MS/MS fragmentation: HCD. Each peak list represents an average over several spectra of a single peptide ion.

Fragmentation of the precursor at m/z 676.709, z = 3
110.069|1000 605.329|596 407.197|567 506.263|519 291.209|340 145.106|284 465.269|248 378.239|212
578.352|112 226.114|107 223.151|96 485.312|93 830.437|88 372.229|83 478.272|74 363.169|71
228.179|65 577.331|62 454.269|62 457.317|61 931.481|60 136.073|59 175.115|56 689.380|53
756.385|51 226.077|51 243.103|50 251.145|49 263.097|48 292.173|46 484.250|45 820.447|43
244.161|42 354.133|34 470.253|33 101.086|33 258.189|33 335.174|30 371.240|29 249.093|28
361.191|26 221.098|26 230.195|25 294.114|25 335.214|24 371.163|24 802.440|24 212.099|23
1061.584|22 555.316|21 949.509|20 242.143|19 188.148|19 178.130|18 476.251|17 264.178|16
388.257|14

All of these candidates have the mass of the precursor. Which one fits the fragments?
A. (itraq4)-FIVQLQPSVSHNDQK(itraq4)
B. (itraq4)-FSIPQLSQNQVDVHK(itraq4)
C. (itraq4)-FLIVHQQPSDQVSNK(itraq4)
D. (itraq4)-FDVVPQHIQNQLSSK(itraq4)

D. Tally of matched b and y ions: 2 for A, 3 for B, 2 for C and 12 for D.

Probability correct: 0.99
Ion assignments: y(1) (291.209) | y(2) (378.239) | y(3) (465.269) | y(4) (578.352) | y(6) (820.447) | y(8) (1061.584) | b(1) (292.173) | b(2) (407.197) | b(3) (506.263) | b(4) (605.329) | b(6) (830.437) | b(7)++ (484.250) | y(5)-NH3 (689.380) | y(6)-H2O (802.440) | y(7)-NH3 (931.481) | a(1) (264.178) | a(3) (478.272) | a(4) (577.331) | int. HI-CO (223.151) | int. PQ (226.114) | int. IQ (242.143) | int. QN (243.103) | int. HI (251.145) | int. PQH (363.169) | int. QNQ (371.163) | int. PQHI (476.251) | imm. H (110.069) | cleaved tag (145.106)